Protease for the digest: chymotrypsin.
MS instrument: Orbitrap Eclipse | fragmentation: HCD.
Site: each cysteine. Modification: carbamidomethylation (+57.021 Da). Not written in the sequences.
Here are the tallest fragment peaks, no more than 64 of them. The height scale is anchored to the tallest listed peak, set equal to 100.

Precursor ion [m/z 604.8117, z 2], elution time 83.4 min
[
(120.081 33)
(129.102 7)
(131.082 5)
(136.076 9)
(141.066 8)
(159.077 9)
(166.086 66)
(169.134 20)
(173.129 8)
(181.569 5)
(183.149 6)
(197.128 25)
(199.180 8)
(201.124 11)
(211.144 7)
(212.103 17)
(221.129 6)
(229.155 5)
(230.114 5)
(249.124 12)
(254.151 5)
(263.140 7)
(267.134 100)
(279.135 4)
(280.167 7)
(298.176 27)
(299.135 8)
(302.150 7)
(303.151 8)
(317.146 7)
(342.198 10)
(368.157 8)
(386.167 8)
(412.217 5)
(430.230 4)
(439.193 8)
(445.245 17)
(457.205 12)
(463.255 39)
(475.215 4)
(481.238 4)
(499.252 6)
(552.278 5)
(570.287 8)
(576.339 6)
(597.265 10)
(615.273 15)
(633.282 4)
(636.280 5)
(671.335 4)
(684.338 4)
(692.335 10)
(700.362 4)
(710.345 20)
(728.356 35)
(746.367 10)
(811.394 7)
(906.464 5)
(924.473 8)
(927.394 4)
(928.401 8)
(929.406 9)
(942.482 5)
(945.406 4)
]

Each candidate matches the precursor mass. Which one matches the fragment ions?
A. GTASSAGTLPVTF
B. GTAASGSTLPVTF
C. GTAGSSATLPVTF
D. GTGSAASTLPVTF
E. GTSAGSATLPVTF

The answer is A. The number of matched b and y ions is 11 for A, 9 for B, 9 for C, 8 for D and 9 for E.

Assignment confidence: 99%
Peak identities: 267.134 is y2; 166.086 is y1; 463.255 is y4; 728.356 is b9-H2O; 120.081 is F immonium; 298.176 is int PVT; 197.128 is int PV; 169.134 is int PV-CO; 445.245 is y4-H2O; 212.103 is b3-H2O; 615.273 is b8-H2O; 457.205 is b6-H2O; 249.124 is y2-H2O; 201.124 is int VT; 746.367 is b9; 159.077 is b2; 141.066 is b2-H2O; 924.473 is b11-H2O; 173.129 is int VT-CO; 386.167 is b5-H2O; 299.135 is b4-H2O; 280.167 is int PVT-H2O; 211.144 is int LP; 317.146 is b4; 576.339 is y5; 183.149 is int LP-CO; 230.114 is b3; 942.482 is b11; 131.082 is a2; 475.215 is b6; 633.282 is b8